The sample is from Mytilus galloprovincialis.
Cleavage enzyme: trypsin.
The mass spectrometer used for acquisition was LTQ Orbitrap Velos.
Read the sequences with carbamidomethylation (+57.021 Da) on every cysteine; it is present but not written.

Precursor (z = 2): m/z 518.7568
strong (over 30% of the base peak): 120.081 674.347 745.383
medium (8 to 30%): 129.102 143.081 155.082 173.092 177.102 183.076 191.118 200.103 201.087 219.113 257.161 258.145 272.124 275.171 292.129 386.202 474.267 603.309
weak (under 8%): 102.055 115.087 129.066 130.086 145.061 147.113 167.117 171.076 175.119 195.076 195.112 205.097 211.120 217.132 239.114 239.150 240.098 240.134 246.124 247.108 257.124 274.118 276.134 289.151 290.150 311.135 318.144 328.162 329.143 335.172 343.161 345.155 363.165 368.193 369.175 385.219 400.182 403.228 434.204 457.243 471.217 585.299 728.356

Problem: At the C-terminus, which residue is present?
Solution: K, that is, lysine.

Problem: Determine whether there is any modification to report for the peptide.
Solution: None.

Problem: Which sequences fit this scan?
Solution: SGFAAEAQQK 99%

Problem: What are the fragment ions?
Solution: imm E 102.06 | internal AA-CO 115.09 | imm F 120.08 | y1-H2O 129.10 | y1-NH3 130.09 | internal AA 143.08 | b2 145.06 | y1 147.11 | internal AE-CO 173.09 | internal GF-CO 177.10 | internal AE-H2O 183.08 | internal FA-CO 191.12 | internal AQ 200.10 | internal AE 201.09 | internal GF 205.10 | internal FA 219.11 | internal QQ 257.12 | y2-H2O 257.16 | y2-NH3 258.15 | internal AAE 272.12 | b3-H2O 274.12 | y2 275.17 | internal GFA 276.13 | internal FAA 290.15 | b3 292.13 | internal EAQ-H2O 311.14 | internal AQQ 328.16 | internal EAQ 329.14 | a4 335.17 | internal AAEA 343.16 | b4-H2O 345.16 | b4 363.17 | y3-H2O 385.22 | y3-NH3 386.20 | internal AEAQ 400.18 | y3 403.23 | b5 434.20 | y4-NH3 457.24 | y4 474.27 | y5-H2O 585.30 | y5 603.31 | y6 674.35 | y7-NH3 728.36 | y7 745.38

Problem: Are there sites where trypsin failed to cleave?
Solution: None present.

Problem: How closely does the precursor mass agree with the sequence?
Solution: theoretical_mz=518.7565; error=+0.5 ppm.

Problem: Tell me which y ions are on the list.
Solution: y1, y2, y3, y4, y5, y6 and y7.

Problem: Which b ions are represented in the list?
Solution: b2, b3, b4 and b5.